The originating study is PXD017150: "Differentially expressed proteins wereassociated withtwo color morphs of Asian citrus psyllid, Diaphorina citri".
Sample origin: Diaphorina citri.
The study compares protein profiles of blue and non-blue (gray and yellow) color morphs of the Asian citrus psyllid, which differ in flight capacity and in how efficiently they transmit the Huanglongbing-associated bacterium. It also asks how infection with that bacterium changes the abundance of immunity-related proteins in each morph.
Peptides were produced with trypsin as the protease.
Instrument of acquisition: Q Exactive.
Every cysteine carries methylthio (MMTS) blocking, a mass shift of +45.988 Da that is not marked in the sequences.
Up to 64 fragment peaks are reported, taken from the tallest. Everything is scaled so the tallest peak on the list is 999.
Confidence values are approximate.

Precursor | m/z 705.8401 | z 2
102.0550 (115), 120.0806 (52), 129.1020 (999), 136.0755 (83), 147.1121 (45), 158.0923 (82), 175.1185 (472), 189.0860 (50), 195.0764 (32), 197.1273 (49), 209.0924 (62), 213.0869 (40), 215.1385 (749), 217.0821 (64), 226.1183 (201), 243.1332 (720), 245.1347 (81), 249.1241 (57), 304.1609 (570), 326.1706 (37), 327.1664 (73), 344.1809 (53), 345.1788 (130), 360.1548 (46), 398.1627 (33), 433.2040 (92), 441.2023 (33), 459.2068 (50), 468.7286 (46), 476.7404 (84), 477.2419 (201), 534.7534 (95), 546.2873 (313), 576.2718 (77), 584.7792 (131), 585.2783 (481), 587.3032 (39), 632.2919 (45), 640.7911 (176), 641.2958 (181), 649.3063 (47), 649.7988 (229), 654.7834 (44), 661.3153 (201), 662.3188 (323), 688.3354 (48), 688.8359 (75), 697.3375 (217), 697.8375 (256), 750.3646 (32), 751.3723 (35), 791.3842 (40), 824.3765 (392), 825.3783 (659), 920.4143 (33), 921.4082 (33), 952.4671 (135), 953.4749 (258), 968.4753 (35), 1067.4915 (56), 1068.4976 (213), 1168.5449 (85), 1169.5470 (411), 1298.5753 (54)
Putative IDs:
- LETDKYDLEER [very strong, 99%]
PTMs: none; Molecular formula: C60H95N15O24; Theoretical neutral mass: 1409.6674 Da; Error: -1.3 ppm; Matched intensity: 48%; Precursor neutral mass: 1409.666 Da
Peak identities: 215.1385 [a2] | 243.1332 [b2] | 304.1609 [y2] | 175.1185 [y1] | 824.3765 [y6] | 546.2873 [y4] | 661.3153 [y5] | 641.2958 [y10-NH3 2+ isotope] | 640.7911 [y10-NH3 2+] | 952.4671 [y7] | 584.7792 [y9 2+] | 345.1788 [internal TDK] | 102.0550 [imm(E)] | 433.2040 [y3] | 1168.5449 [y9] | 476.7404 [y7 2+] | 136.0755 [imm(Y)] | 158.0923 [y1-NH3] | 327.1664 [internal TDK-H2O] | 217.0821 [internal TD] | 1067.4915 [y8] | 344.1809 [b3] | 189.0860 [internal TD-CO] | 459.2068 [b4] | 587.3032 [b5] | 326.1706 [b3-H2O] | 441.2023 [b4-H2O] | 750.3646 [b6]